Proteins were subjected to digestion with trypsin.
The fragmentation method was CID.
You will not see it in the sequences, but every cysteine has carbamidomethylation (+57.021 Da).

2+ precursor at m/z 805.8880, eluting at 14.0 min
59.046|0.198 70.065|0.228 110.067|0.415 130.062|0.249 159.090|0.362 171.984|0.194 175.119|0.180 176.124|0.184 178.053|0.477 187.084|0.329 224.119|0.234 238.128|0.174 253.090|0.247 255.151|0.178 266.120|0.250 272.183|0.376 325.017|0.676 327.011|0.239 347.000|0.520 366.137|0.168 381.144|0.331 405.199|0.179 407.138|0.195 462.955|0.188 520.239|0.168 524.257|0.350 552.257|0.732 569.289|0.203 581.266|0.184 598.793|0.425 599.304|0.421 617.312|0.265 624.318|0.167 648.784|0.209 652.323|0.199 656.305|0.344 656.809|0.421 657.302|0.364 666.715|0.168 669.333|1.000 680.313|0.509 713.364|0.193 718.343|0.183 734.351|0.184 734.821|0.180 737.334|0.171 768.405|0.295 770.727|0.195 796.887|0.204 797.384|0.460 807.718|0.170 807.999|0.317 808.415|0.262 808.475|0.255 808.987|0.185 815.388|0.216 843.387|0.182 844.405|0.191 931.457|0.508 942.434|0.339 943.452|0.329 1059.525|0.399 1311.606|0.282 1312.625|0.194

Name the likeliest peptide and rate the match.
WIDHQYVPYAYR
ID confidence: very high, 99%

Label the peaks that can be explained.
669.333	y5
552.257	b4
680.313	b5
931.457	y7
797.384	precursor-NH3++
598.793	y9++
656.809	y10++ isotope
1059.525	y8
159.090	imm W
524.257	a4
656.305	y10++
942.434	b7
768.405	y6
1311.606	y10
70.065	imm P
796.887	precursor-H2O++
652.323	a5
843.387	b6
175.119	y1

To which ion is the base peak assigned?
At m/z 669.333 the ion is y5, which denotes the last 5 residues (PYAYR), charge 1+.

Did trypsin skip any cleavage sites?
No site was missed.

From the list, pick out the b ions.
b4, b5, b6 and b7.